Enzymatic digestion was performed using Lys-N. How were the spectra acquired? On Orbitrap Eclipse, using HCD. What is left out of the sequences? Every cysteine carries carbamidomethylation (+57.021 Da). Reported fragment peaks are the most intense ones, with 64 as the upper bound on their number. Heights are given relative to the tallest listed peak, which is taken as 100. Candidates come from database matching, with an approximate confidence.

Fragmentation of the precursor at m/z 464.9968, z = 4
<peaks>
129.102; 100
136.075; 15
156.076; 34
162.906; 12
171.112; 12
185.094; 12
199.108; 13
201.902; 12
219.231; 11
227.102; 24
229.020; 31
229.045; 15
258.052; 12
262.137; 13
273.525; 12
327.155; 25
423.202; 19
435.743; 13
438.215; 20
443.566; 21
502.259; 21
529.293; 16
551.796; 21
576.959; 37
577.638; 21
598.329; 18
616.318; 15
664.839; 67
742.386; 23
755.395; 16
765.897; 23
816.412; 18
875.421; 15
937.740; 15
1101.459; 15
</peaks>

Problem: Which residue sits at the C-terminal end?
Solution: D = aspartate.

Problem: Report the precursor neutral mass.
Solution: 1855.958 Da. Working: subtract the proton mass 1.00728 from the m/z, then multiply by 4.

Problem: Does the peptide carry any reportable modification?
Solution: No reportable modification.

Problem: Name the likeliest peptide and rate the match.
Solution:
1. KPTTTPEVKAARGEEKD, probability 99%

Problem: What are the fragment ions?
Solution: y2 262.137, y8 875.421, y8++ 438.215, y9++ 502.259, y10++ 551.796, y11++ 616.318, y12++ 664.839, y12+++ 443.566, y14++ 765.897, y15++ 816.412, y16+++ 576.959, b5 529.293, b7 755.395

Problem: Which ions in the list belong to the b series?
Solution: b5 and b7.